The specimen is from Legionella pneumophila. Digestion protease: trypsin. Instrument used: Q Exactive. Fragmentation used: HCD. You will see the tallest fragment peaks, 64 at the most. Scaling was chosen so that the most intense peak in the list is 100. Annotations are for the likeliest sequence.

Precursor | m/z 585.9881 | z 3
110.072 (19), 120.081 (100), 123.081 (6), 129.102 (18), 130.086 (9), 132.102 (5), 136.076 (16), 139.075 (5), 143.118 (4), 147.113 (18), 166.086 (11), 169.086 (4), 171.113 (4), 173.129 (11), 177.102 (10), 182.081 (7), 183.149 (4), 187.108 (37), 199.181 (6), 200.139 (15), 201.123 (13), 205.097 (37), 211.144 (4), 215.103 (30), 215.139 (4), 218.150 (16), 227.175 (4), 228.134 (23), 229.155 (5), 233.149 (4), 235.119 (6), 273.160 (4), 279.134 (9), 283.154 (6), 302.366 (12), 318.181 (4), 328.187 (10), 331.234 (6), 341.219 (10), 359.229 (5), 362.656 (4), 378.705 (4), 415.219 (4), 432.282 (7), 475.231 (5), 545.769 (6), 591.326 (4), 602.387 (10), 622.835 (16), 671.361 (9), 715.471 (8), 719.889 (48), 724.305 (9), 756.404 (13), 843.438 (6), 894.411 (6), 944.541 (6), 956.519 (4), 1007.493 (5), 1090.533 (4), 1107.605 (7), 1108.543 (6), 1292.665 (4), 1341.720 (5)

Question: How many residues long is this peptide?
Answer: 16 residues.

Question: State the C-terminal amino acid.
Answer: Lysine (K)

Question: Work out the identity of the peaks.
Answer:
  147.113 y1
  218.150 y2
  331.234 y3
  432.282 y4
  602.387 y6
  715.471 y7
  944.541 y9
  1107.605 y10
  622.835 y11(2+)
  1341.720 y12
  671.361 y12(2+)
  719.889 y13(2+)
  205.097 b2
  318.181 b3
  129.102 y1-H2O
  130.086 y1-NH3
  200.139 y2-H2O
  201.123 y2-NH3
  177.102 a2
  143.118 GL-CO internal
  171.113 GL internal
  183.149 LP-CO internal
  211.144 LP internal
  215.139 LT internal
  235.119 PH internal
  724.305 PPHYND internal
  110.072 Imm-H
  120.081 Imm-F
  136.076 Imm-Y

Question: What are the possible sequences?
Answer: FGLPPHYNDLGLTLAK
Match probability: 99%
Close rivals: n/a

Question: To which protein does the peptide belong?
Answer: VacJ family lipoprotein (C3928_09275, A0A2S6EYI8), residues 118 to 133 (other genes whose proteins hold it: 3).

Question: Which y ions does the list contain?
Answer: y1, y2, y3, y4, y6, y7, y9, y10, y11, y12 and y13.

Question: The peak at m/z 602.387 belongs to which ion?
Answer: m/z 602.387 is labelled y6, which refers to the last 6 residues (GLTLAK), charge 1+.

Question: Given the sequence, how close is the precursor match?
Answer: Against the calculated m/z of 585.9858, the error is +3.9 ppm.